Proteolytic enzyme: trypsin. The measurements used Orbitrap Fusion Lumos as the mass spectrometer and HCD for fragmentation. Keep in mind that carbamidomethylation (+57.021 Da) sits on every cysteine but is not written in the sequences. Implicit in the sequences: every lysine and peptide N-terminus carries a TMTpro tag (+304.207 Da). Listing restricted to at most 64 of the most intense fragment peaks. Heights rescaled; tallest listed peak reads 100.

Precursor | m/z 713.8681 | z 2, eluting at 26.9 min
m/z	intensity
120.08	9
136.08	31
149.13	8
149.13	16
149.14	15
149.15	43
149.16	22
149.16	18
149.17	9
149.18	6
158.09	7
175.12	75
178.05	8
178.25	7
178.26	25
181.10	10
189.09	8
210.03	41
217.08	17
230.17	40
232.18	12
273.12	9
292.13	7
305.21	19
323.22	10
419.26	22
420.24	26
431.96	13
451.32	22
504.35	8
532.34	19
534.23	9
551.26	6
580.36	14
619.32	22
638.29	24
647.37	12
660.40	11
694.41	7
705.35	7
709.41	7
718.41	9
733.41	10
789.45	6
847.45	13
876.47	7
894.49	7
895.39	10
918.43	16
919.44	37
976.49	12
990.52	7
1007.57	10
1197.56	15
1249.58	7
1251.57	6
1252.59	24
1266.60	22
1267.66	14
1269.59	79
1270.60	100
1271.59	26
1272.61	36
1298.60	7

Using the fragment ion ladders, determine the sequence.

Precursor: m/z 713.8681; charge: 2+; neutral mass: 1425.722 Da.

y ladder, starting at 19.018 for water plus a proton, read from the C-terminus:
y1 175.12: +156.10 = R
y 551.26: +376.14 = an unread stretch
y 638.29: +87.03 = S
y 895.39: +257.10 = a gap consistent with A + W, or C(+57.02) + P, or E + Q
From the last y ion to the whole peptide (MH+): 531.34 = a gap consistent with A + R, or L/I + N, or Q + V, after taking off the terminal +304.21

b series, reading in from the N-terminus, initial value a proton (1.007):
b1 419.26: +418.25 = N with the terminal +304.21
b2 532.34: +113.08 = L/I
b3 660.40: +128.06 = Q
b4 789.45: +129.05 = E
b5 876.47: +87.02 = S
b6 990.52: +114.05 = N
From the end of the b ladder to the whole peptide (MH+, less water): 418.20 = an unread stretch

Across the two ladders, b 990.52 to the complement of y 175.12: 262.10 = a gap consistent with D + F, or M + M

That gives NLQESN[gap 262.10]R; these steps do not settle the rest. Each L may be isoleucine.

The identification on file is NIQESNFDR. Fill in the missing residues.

- FD: calculated 262.095, observed 262.10
Calculated mass 1425.717 Da; observed 1425.722 Da.

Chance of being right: 99%
Peak annotations:
120.08  immonium F
158.09  y1-NH3
175.12  y1
273.12  y2-NH3
305.21  tag ion
419.26  b1
504.35  a2
532.34  b2
534.23  y4-NH3
551.26  y4
638.29  y5
660.40  b3
705.35  precursor-NH3^2+
789.45  b4
876.47  b5
895.39  y7
990.52  b6
Apparently also in the isolation window: DLDAQEK, 2+, precursor 713.91. Ions: y1 451.32, y2 580.36, b5 847.45, y5 894.49, b6 976.49, y6 1007.57